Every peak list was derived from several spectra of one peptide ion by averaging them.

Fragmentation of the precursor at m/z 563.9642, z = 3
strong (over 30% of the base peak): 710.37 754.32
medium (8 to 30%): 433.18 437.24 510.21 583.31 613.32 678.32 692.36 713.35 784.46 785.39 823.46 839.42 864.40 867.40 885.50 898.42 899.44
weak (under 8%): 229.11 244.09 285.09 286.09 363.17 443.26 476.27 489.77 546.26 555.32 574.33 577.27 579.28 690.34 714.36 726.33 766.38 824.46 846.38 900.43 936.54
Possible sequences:
* M[+15.9949]HPAGPFLIPHESLK, probability 99%
Modifications: oxidation on M1; Formula: C78H120N20O20S; Monoisotopic mass: 1688.8708 Da; Intensity explained: 58%; Residues the ladder does not order: M1-H2, P3-G5, P6-F7, E12-K15
Fragment matches: 285.09 (b2), 363.17 (internal HPAG), 476.27 (y4), 510.21 (b5), 583.31 (internal PAGPFL), 613.32 (y5), 692.36 (y6-H2O), 710.37 (y6), 726.33 (a7), 754.32 (b7), 823.46 (y7), 824.46 (y7 isotope), 839.42 (a8), 867.40 (b8), 936.54 (y8)

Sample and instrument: Sample origin: Zea mays. The peptide ions were fragmented by CID.